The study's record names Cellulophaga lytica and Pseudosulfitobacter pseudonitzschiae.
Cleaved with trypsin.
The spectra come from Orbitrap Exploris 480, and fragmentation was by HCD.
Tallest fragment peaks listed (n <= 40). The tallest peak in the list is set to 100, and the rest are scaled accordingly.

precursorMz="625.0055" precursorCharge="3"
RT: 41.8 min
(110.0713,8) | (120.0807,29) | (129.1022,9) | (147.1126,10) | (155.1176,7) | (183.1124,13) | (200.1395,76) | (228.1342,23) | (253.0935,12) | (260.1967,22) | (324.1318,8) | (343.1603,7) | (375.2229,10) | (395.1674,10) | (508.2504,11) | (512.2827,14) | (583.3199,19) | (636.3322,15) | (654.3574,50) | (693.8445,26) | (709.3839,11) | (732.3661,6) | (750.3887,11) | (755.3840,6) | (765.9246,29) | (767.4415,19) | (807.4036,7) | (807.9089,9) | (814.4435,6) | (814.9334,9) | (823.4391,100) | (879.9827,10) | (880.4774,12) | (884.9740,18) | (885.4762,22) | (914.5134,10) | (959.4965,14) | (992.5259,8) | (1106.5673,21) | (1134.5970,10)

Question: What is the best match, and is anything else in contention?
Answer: NLDLERFAFIAAHDLK
Assignment confidence: 99%
Runners-up: n/a

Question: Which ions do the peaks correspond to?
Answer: 823.4391: y_14 2+, 200.1395: a_2, 654.3574: y_6, 765.9246: y_13 2+, 120.0807: Imm-F, 228.1342: b_2, 260.1967: y_2, 1106.5673: b_9, 583.3199: y_5, 767.4415: y_7, 512.2827: y_4, 959.4965: b_8, 253.0935: HD internal, 880.4774: y_15 2+ isotope, 709.3839: y_12 2+, 375.2229: y_3, 395.1674: AAHD internal, 914.5134: y_8, 147.1126: y_1, 879.9827: y_15 2+, 807.9089: b_14 2+ isotope, 129.1022: y_1-H2O, 110.0713: Imm-H, 324.1318: AHD internal, 343.1603: b_3, 807.4036: b_14 2+

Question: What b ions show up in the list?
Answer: b2, b3, b8, b9 and b14.

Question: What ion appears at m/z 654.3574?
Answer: What appears at m/z 654.3574 is y_6, namely the last 6 residues (AAHDLK), charge 1+.

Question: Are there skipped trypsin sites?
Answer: Yes: after R6 (1 in all).

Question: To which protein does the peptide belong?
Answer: histidine kinase (Celly_1787, F0RBX6, Cellulophaga lytica), residues 179 to 194.